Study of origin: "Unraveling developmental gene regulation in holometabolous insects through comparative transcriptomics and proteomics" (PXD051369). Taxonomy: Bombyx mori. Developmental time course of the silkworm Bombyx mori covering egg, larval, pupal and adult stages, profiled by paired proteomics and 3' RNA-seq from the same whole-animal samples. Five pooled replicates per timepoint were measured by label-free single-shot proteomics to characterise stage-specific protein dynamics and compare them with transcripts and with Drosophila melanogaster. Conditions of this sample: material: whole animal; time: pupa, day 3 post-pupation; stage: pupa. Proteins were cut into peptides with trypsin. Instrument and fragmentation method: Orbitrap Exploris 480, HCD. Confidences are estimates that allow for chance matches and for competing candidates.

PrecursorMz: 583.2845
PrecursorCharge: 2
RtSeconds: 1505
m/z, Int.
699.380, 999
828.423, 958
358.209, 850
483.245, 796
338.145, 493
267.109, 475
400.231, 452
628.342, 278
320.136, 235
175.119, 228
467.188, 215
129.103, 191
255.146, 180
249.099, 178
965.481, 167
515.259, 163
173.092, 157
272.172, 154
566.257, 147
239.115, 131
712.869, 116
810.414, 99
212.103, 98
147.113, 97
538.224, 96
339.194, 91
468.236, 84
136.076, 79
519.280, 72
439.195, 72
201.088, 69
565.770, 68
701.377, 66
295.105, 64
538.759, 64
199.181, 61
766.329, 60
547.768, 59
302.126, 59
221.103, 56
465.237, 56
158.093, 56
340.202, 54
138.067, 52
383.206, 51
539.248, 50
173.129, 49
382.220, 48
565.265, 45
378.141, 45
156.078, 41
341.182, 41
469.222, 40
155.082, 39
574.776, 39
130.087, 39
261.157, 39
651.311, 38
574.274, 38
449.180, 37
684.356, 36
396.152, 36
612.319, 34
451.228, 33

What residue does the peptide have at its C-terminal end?
Arginine, i.e. R.

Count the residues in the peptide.
The peptide has 10 residues.

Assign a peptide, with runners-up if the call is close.
AEHEALDQPR
Probability correct: 99%
Lower-ranked matches: n/a

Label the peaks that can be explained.
| m/z | ion |
|---|---|
| 175.12 | y1 |
| 272.17 | y2 |
| 400.23 | y3 |
| 515.26 | y4 |
| 628.34 | y5 |
| 699.38 | y6 |
| 828.42 | y7 |
| 965.48 | y8 |
| 483.25 | y8^2+ |
| 547.77 | y9^2+ |
| 201.09 | b2 |
| 338.15 | b3 |
| 467.19 | b4 |
| 538.22 | b5 |
| 651.31 | b6 |
| 158.09 | y1-17 |
| 255.15 | y2-17 |
| 382.22 | y3-18 |
| 383.21 | y3-17 |
| 810.41 | y7-18 |
| 538.76 | y9-18^2+ |
| 539.25 | y9-17^2+ |
| 320.14 | b3-18 |
| 449.18 | b4-18 |
| 173.09 | a2 |
| 439.20 | a4 |
| 574.27 | parent-18^2+ |
| 574.78 | parent-17^2+ |
| 239.12 | EH-28 internal |
| 249.10 | EH-18 internal |
| 267.11 | EH internal |
| 378.14 | EHE-18 internal |
| 396.15 | EHE internal |
| 451.23 | HEAL internal |

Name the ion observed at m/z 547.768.
It is y9^2+ at m/z 547.768: the last 9 residues (EHEALDQPR), charge 2+.